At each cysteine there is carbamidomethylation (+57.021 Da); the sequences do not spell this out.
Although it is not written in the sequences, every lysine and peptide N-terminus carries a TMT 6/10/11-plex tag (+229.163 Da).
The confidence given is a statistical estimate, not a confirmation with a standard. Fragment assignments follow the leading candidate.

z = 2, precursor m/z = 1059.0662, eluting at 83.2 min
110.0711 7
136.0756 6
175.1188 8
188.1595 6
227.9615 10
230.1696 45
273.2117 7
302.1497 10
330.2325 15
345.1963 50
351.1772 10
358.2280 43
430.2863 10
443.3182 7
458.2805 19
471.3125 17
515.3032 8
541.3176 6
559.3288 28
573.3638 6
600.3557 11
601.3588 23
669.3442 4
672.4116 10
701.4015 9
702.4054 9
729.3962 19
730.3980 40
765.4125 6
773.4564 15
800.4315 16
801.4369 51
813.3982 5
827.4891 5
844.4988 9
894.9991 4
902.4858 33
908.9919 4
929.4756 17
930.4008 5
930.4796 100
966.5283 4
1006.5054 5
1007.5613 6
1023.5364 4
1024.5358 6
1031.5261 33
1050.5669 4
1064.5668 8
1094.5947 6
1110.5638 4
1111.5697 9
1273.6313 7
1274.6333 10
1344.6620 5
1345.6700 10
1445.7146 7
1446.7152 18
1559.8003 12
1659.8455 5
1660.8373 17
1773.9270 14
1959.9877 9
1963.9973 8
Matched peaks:
| m/z | ion |
|---|---|
| 136.0756 | Imm-Y |
| 230.1696 | whole tag |
| 302.1497 | y2 |
| 345.1963 | b1 |
| 430.2863 | a2 |
| 458.2805 | b2 |
| 541.3176 | b3-18 |
| 559.3288 | b3 |
| 669.3442 | y5 |
| 672.4116 | b4 |
| 773.4564 | b5 |
| 813.3982 | y7 |
| 844.4988 | b6 |
| 1006.5054 | y9-17 |
| 1007.5613 | b7 |
| 1023.5364 | y9 |
| 1094.5947 | b8 |
| 1110.5638 | y10 |
| 1273.6313 | y11 |
| 1274.6333 | y11 iso1 |
| 1344.6620 | y12 |
| 1445.7146 | y13 |
| 1659.8455 | y15 |
Likeliest peptide: DITITAYSPLGSPNRPW
How sure: 99%
PTMs: only the fixed ones | Error: +1.1 ppm | Explained intensity: 30% | Backbone bonds with an ion: 11 of 16

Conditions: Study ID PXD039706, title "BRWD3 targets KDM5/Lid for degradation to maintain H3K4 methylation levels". Species of origin: Drosophila melanogaster. Conditions of this sample: material: embryos; time: 18-24 h after egg laying; extract: anti-HA immunoprecipitation; mixed conditions: BRWD3-HA IP and Oregon-R control IP, 3 replicates each. The protease here was trypsin. Which instrument and fragmentation? Orbitrap Fusion and HCD.